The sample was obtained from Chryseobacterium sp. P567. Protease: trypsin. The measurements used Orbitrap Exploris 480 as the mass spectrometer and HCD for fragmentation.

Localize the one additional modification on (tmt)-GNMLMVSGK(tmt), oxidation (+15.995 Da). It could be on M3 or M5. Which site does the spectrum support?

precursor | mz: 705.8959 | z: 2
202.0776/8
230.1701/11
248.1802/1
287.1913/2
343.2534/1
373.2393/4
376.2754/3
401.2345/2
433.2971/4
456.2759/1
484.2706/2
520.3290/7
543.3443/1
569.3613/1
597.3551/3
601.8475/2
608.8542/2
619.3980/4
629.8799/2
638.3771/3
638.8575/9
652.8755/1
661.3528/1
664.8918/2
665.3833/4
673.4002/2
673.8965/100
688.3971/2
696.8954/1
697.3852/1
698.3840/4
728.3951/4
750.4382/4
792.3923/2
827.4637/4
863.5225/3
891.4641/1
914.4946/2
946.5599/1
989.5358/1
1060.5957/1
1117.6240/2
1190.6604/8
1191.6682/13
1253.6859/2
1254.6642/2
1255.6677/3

What is seen for b(4) at 661.3528, y(5) at 750.4382 and y(6) at 863.5225 fits M3 and does not fit M5. It is on M3, making the peptide (tmt)-GNM(ox)LMVSGK(tmt).

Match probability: 0.99
Fragment annotation: 376.2754 y(1); 433.2971 y(2); 520.3290 y(3); 619.3980 y(4); 750.4382 y(5); 863.5225 y(6); 287.1913 b(1); 401.2345 b(2); 661.3528 b(4); 792.3923 b(5); 891.4641 b(6); 946.5599 y(7)-CH4SO; 1060.5957 y(8)-CH4SO; 484.2706 b(3)-CH4SO; 597.3551 b(4)-CH4SO; 728.3951 b(5)-CH4SO; 827.4637 b(6)-CH4SO; 914.4946 b(7)-CH4SO; 373.2393 a(2); 673.8965 precursor-CH4SO²⁺; 696.8954 precursor-H2O²⁺; 697.3852 precursor-NH3²⁺; 230.1701 whole tag